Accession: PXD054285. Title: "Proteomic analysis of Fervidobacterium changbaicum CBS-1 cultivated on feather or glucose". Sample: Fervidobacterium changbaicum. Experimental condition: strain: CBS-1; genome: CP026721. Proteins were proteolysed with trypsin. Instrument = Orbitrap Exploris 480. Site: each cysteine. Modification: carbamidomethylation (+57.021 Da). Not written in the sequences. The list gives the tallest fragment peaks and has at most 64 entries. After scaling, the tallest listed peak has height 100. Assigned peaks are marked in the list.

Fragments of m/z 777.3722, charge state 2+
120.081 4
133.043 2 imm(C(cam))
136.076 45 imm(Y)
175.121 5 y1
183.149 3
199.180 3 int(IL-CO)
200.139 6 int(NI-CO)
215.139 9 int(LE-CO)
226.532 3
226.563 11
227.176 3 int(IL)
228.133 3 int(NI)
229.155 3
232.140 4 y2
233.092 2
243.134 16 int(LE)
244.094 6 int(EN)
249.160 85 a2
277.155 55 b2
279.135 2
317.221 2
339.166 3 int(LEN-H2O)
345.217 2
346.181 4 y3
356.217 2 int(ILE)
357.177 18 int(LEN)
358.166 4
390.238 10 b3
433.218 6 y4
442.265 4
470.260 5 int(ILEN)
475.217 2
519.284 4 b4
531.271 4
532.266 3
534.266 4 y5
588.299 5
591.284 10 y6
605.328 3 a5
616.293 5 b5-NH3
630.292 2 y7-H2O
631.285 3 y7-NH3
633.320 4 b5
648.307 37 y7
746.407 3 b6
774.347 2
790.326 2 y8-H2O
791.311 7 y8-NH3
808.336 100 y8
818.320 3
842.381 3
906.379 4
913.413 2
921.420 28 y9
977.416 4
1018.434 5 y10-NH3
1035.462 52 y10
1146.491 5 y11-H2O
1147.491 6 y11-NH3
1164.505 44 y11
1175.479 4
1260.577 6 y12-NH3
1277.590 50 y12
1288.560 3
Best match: YILENICGGTSNGR
Match confidence: 99%
Error: -0.3 ppm | Bond coverage: 12 of 13 | Protein match: 4Fe-4S dicluster domain-containing protein (CBS1_01715, A0ABX5QUE9) | Residues: 403-416 | Taxon: Fervidobacterium changbaicum | Measured neutral mass: 1552.730 Da